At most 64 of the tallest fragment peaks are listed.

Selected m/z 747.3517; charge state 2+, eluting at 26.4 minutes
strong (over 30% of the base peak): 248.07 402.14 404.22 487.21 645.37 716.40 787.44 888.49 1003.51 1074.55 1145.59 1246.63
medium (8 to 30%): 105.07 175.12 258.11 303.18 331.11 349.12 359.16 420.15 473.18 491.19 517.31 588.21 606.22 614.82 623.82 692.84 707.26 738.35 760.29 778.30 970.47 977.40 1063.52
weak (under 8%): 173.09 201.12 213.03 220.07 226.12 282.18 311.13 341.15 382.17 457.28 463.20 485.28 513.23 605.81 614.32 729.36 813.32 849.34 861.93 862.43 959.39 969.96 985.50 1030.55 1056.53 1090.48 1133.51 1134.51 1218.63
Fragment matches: 175.12 y1 +R, 303.18 y2 +Q, 404.22 y3 +T, 517.31 y4 +I, 645.37 y5 +Q, 716.40 y6 +A, 787.44 y7 +A, 888.49 y8 +T, 1003.51 y9 +D, 1074.55 y10 +A, 1145.59 y11 +A, 1246.63 y12 +T, 623.82 y12^2, 248.07 b2 +SC(+57.02), 349.12 b3 +T, 420.15 b4 +A, 491.19 b5 +A, 606.22 b6 +D, 707.26 b7 +T, 778.30 b8 +A, 849.34 b9 +A, 977.40 b10 +Q, 1090.48 b11 +I, 985.50 y9-H2O, 1056.53 y10-H2O, 614.82 y12-H2O^2, 331.11 b3-H2O, 402.14 b4-H2O, 473.18 b5-H2O, 588.21 b6-H2O, 760.29 b8-H2O, 959.39 b10-H2O, 220.07 a2, 463.20 a5, 738.35 prec-H2O^2, 173.09 internal TA, 258.11 internal AAD, 359.16 internal TAAD
Likeliest peptide: SC(+57.02)TAADTAAQITQR - 0.99
Elemental formula: C58H100N20O24S | Precursor error: -3.5 ppm | Share of listed intensity explained: 82% | Order taken from the database: S1-C2

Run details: The sample: run type: standard. Fragmentation | HCD. These are synthetic peptides, not a digest.